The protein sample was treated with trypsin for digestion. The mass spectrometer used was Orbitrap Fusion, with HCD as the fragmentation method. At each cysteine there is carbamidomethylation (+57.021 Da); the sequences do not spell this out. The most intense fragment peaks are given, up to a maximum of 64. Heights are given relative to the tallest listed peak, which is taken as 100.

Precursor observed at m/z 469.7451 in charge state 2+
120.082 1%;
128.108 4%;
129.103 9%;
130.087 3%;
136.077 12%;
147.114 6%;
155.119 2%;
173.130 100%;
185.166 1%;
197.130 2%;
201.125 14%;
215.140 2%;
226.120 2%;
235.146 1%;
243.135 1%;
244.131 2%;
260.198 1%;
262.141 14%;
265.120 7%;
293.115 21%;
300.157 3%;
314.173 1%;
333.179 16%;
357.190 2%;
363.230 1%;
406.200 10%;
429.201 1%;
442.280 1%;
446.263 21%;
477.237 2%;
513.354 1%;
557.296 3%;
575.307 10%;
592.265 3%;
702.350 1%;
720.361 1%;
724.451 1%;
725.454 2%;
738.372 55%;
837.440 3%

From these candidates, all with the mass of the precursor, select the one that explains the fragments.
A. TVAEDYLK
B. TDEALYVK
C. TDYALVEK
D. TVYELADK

D; TVYELADK.

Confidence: very strong
Annotation:
m/z 129.103: y(1)-18
m/z 130.087: y(1)-17
m/z 136.077: Y immonium
m/z 147.114: y(1)
m/z 173.130: a(2)
m/z 201.125: b(2)
m/z 215.140: internal-EL-28
m/z 243.135: internal-EL
m/z 244.131: y(2)-18
m/z 262.141: y(2)
m/z 265.120: internal-YE-28
m/z 293.115: internal-YE
m/z 300.157: internal-LAD
m/z 314.173: internal-ELA
m/z 333.179: y(3)
m/z 406.200: internal-YEL
m/z 429.201: internal-ELAD
m/z 446.263: y(4)
m/z 477.237: internal-YELA
m/z 557.296: y(5)-18
m/z 575.307: y(5)
m/z 720.361: y(6)-18
m/z 738.372: y(6)
m/z 837.440: y(7)